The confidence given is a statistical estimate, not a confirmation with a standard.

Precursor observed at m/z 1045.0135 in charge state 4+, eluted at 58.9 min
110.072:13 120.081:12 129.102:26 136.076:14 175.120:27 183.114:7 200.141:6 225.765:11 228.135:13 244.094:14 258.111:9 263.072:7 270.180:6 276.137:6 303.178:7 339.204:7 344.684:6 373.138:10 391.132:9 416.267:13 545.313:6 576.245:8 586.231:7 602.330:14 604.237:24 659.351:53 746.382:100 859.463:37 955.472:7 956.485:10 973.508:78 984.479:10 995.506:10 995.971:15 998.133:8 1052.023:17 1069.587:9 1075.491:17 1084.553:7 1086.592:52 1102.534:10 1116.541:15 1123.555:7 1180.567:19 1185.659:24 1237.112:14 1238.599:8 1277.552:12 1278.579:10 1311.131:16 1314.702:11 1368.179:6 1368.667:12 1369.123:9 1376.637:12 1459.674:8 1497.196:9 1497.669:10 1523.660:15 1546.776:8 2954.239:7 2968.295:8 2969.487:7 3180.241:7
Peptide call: DSYTHPQFVSDVM[Oxidation]KPLQIEQLM[Oxidation]DQEVINLSGGELQR
Confidence: 99%
Modified residues: oxidation on M13 and oxidation on M22
Formula: C180H286N48O62S2
Calculated monoisotopic mass: 4176.0144 Da
Precursor error: +2.5 ppm
Intensity explained: 74%
Backbone bonds with an ion: 21 of 35
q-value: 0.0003
Neutral mass: 4176.025 Da
Stretches of unproven order: D1-H5, P6-V9, S10-D11, K14-I18, M22-Q24
What each peak is:
746.382 y7
973.508 y9
659.351 y6
1086.592 y10
859.463 y8
175.120 y1
1185.659 y11
604.237 b5
1180.567 b20++
1052.023 b18++
1075.491 b9
1116.541 b19++
1523.660 b13
244.094 int DQ
136.076 imm. Y
602.330 y5
1237.112 b21++
110.072 imm. H
228.135 int IN
416.267 y3
1376.637 b12
1277.552 b11
120.081 imm. F
1314.702 y12
956.485 y9-NH3
373.138 int DQE
258.111 int EQ
391.132 int M[Oxidation]DQ
576.245 a5
998.133 b25+++
263.072 int M[Oxidation]D
586.231 b5-H2O
303.178 y2
339.204 int PLQ
276.137 int QF
545.313 y4
200.141 int IN-CO

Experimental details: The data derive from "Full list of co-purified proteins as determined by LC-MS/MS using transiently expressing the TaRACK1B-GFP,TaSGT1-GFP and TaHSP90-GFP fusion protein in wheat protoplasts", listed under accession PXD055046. Species sampled: Triticum aestivum. Sample details: material: protoplasts; genotype: transient expression of TaSGT1-GFP; treatment: bait TaSGT1-GFP; time: 16 h after transfection; extract: immunoprecipitation eluate. Digestion of the proteins employed trypsin. Fragmentation method: HCD.